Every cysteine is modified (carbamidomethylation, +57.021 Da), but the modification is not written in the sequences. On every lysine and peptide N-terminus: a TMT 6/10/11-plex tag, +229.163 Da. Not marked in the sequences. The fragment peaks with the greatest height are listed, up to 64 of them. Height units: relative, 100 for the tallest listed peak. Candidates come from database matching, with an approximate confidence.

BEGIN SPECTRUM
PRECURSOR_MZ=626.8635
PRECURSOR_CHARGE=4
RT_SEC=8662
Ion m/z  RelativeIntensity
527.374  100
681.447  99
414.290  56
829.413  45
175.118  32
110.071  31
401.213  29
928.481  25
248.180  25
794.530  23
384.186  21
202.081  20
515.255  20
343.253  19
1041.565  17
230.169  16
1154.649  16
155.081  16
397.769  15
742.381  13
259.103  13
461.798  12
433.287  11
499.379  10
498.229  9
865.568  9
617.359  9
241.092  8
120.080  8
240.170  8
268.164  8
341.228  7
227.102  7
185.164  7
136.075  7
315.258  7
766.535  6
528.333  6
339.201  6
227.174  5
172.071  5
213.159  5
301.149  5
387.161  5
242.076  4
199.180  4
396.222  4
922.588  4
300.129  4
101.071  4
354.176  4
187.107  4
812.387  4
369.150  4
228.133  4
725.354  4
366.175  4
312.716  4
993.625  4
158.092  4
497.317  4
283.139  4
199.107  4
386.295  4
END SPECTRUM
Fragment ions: 175.118 -> y1; 401.213 -> y3; 515.255 -> y4; 742.381 -> y6; 829.413 -> y7; 928.481 -> y8; 1041.565 -> y9; 1154.649 -> y10; 343.253 -> b1; 414.290 -> b2; 527.374 -> b3; 681.447 -> b5; 794.530 -> b6; 865.568 -> b7; 922.588 -> b8; 993.625 -> b9; 158.092 -> y1-NH3; 384.186 -> y3-NH3; 498.229 -> y4-NH3; 725.354 -> y6-NH3; 812.387 -> y7-NH3; 315.258 -> a1; 386.295 -> a2; 499.379 -> a3; 766.535 -> a6; 155.081 -> internal PG; 172.071 -> internal GN; 185.164 -> internal VL-CO; 187.107 -> internal SV; 199.107 -> internal PE-CO; 199.180 -> internal LL-CO; 202.081 -> internal NS; 213.159 -> internal VL; 227.102 -> internal PE; 227.174 -> internal LL; 228.133 -> internal NL; 241.092 -> internal GNS-H2O; 259.103 -> internal GNS; 268.164 -> internal IPG; 283.139 -> internal NSV-H2O; 300.129 -> internal GAGN; 301.149 -> internal NSV; 339.201 -> internal AIPG; 396.222 -> internal PGLAG; 230.169 -> whole tag
Candidate: IAIPGLAGAGNSVLLVSNLNPER [99%]
Modifications: only the fixed ones
Molecular formula: C108[13C]4H191N30[15N]O33
Cleavages seen: 16 of 22
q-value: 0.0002

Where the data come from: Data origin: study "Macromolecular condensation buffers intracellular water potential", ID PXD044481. The sample material stems from Mus musculus. Sample conditions: material: primary lung fibroblasts; tmt channels: control, hypoosmotic, hyperosmotic, low temperature, high temperature (duplicates) mixed in one run. The proteins had been digested by trypsin. Instrument: Q Exactive; fragmentation: HCD.